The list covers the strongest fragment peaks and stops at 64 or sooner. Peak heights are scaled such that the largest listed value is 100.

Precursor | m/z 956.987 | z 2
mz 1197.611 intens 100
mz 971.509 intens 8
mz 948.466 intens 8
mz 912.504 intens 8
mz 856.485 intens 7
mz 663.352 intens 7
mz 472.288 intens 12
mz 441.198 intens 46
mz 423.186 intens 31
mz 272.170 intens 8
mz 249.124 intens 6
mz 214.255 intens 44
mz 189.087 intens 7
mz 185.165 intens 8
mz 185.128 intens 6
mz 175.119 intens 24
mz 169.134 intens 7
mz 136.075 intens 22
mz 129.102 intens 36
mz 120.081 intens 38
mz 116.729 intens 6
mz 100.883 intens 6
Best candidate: [-17.0265]-QLDTFKPEDLGVDVTPR
Probability correct: 99%
Chemical formula: C85H133N21O29
Calculated monoisotopic mass: 1911.9578 Da
Share of listed intensity explained: 66%
Bonds covered: 8 of 16
Precursor neutral mass: 1911.959 Da
Ions assigned: 120.08: F immonium; 175.12: y1+; 249.12: int TF; 272.17: y2+; 423.19: b4-H2O+; 441.20: b4+; 472.29: y4+; 663.35: y12++; 856.49: y8+; 948.47: parent-NH3++; 971.51: y9+; 1197.61: y11+

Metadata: The protease here was trypsin. Analysis was carried out on Q Exactive HF.